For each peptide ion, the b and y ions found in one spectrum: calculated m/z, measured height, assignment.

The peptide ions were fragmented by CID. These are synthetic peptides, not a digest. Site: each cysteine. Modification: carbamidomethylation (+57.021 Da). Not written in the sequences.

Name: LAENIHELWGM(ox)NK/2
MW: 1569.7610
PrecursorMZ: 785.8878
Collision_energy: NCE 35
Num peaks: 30
261.156 5 y2
314.171 2 b3
382.692 4 y6++
408.191 4 y3
428.214 11 b4
447.213 2 y7++
465.213 34 y4
515.742 8 y8++
541.298 14 b5
572.284 2 y9++
582.296 2 b10++
629.306 24 y10++
651.292 43 y5
655.814 1 b11++
678.357 28 b6
693.827 36 y11++
712.835 7 b12++
729.346 17 y12++
764.376 38 y6
807.400 25 b7
893.419 42 y7
920.484 42 b8
1030.477 100 y8
1106.563 46 b9
1143.562 14 y9
1163.584 9 b10
1257.604 8 y10
1310.620 8 b11
1386.647 2 y11
1424.663 5 b12

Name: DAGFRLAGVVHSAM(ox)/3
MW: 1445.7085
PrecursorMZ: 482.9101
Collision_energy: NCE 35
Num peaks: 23
166.053 1 y1
187.071 6 b2
280.628 1 y5++
330.163 2 y6++
358.673 5 y7++
366.195 9 b7++
391.161 2 b4
394.192 3 y8++
444.240 11 b9++
450.734 2 y9++
461.181 9 y4
528.785 4 y10++
560.250 8 y5
562.304 1 b11++
602.319 7 y11++
630.830 100 y12++
641.339 7 b13++
659.318 1 y6
660.346 2 b6
666.348 3 y13++
716.340 7 y7
731.383 1 b7
788.405 1 b8

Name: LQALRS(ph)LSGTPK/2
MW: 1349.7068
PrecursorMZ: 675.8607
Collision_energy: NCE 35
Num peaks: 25
242.150 2 b2
244.166 12 y2
313.187 2 b3
345.213 4 y3
385.178 2 y7++
402.235 2 y4
431.731 2 b7++
475.247 2 b8++
489.267 7 y5
503.758 1 b9++
519.771 2 y9++
554.282 3 b10++
555.289 14 y10++
582.372 100 b5
602.351 7 y6
619.319 28 y11++
749.371 1 b6
769.349 2 y7
862.455 2 b7
925.450 2 y8
949.487 2 b8
1006.508 1 b9
1107.556 5 b10
1109.571 4 y10
1204.609 2 b11

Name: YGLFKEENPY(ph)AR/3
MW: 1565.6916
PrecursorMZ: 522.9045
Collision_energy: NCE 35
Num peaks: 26
175.119 2 y1
221.092 18 b2
246.156 3 y2
293.623 40 y4++
334.176 14 b3
350.644 7 y5++
369.695 2 b6++
415.166 2 y6++
434.216 4 b7++
479.687 5 y7++
481.245 7 b4
489.186 19 y3
491.237 22 b8++
539.764 2 b9++
543.734 37 y8++
586.238 40 y4
609.340 2 b5
617.269 100 y9++
661.279 3 b10++
673.811 71 y10++
696.797 1 b11++
700.281 4 y5
702.321 35 y11++
738.382 10 b6
867.425 5 b7
981.468 6 b8

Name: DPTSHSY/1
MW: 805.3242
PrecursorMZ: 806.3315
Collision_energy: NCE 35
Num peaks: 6
406.172 9 y3
493.204 6 y4
538.226 12 b5
594.252 6 y5
625.258 19 b6
691.305 100 y6

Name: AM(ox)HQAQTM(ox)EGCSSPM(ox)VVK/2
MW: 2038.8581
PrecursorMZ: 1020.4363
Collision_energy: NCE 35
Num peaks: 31
345.250 2 y3
356.139 2 b3
484.197 18 b4
492.285 2 y4
555.234 18 b5
589.338 36 y5
676.370 18 y6
683.293 22 b6
763.402 22 y7
784.341 10 b7
842.871 8 y15++
848.315 20 b15++
897.849 6 b16++
911.400 100 y16++
923.432 12 y8
931.376 12 b8
947.384 52 b17++
980.454 68 y9
984.918 14 y17++
1060.419 22 b9
1109.497 20 y10
1117.440 6 b10
1256.532 12 y11
1277.471 18 b11
1357.580 44 y12
1364.503 6 b12
1451.535 14 b13
1485.638 20 y13
1556.675 32 y14
1684.734 8 y15
1695.623 2 b15

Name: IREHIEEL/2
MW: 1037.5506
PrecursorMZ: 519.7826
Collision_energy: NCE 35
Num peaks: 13
261.145 3 y2
270.192 2 b2
325.193 3 b5++
390.187 28 y3
399.235 2 b3
454.235 100 b7++
463.241 10 y7++
503.271 4 y4
536.294 16 b4
649.378 25 b5
769.373 1 y6
778.421 23 b6
907.463 3 b7

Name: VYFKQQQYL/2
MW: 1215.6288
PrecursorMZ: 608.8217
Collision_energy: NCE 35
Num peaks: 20
263.139 40 b2
295.165 43 y2
397.713 1 b6++
404.222 1 y6++
410.207 16 b3
423.224 10 y3
461.743 15 b7++
477.756 10 y7++
538.302 7 b4
543.274 87 b8++
551.282 7 y4
559.287 21 y8++
666.361 11 b5
679.341 8 y5
794.420 30 b6
807.436 31 y6
922.478 79 b7
954.504 100 y7
1085.542 5 b8
1117.568 2 y8

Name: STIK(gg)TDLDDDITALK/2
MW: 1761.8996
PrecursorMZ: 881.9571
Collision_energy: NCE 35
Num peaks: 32
260.197 2 y2
331.234 5 y3
432.282 13 y4
437.237 1 b7++
544.309 20 b4
545.366 14 y5
559.782 1 y10++
609.778 2 b10++
610.306 1 y11++
645.357 11 b5
660.393 13 y6
716.844 1 b12++
731.375 59 y12++
752.362 2 b13++
760.384 9 b6
775.420 19 y7
787.917 33 y13++
808.904 2 b14++
838.441 6 y14++
873.468 15 b7
890.447 20 y8
988.495 7 b8
1003.531 23 y9
1103.521 4 b9
1118.558 50 y10
1218.548 6 b10
1219.605 100 y11
1331.633 7 b11
1432.680 4 b12
1461.743 9 y12
1503.717 6 b13
1616.801 7 b14

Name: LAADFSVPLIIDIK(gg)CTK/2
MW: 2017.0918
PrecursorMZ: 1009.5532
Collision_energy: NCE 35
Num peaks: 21
371.193 2 b4
408.191 2 y3
518.261 2 b5
605.293 3 b6
650.329 5 y4
657.876 4 y10++
704.361 10 b7
763.413 6 y5
824.461 3 y13++
878.440 11 y6
881.974 1 y14++
917.493 2 y15++
953.011 2 y16++
991.524 15 y7
1104.608 4 y8
1217.692 1 y9
1255.693 1 b12
1314.745 100 y10
1413.813 6 y11
1500.845 5 y12
1610.915 1 b14

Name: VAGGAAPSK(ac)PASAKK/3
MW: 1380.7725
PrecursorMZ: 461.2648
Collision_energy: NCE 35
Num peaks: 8
171.113 7 b2
478.282 3 y9++
513.801 4 y10++
549.319 2 y11++
577.830 4 y12++
601.367 1 y6
606.341 100 y13++
641.859 11 y14++